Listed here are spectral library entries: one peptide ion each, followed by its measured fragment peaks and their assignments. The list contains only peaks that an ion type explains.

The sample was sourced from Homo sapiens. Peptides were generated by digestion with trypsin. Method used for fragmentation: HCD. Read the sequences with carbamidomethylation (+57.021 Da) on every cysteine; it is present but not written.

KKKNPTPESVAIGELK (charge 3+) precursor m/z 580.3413
129.102 58 b2++
130.086 7 y1-NH3
147.113 20 y1
159.077 7 GE-CO internal
159.113 5 SV-CO internal
171.112 7 VA internal
187.071 5 GE internal
187.108 6 SV internal
199.108 18 PT internal
227.102 20 PE internal
257.196 5 b2
258.145 7 SVA internal
260.196 33 y2
284.199 5 VAI internal
340.215 20 b6-H2O++
340.709 42 b6-NH3++
349.222 60 b6++
446.262 24 y4
462.266 8 b8++
505.786 7 b9++
513.287 5 y10-NH3++
521.789 51 y10++
541.325 6 y5-H2O
555.318 8 b10++
559.346 18 y5
574.668 23 prec-NH3+++
590.837 7 b11++
591.340 7 b11++ iso1
630.384 50 y6
675.881 5 b13++
676.383 6 b13++ iso1
679.425 8 b6-H2O
697.437 23 b6
729.442 10 y7
740.411 7 b14++
740.911 8 b14++ iso1
797.451 6 y15-NH3++
805.957 14 y15++
806.459 15 y15++ iso1
816.478 50 y8
923.522 5 b8
945.521 14 y9
1042.577 100 y10
Est. probability: 0.99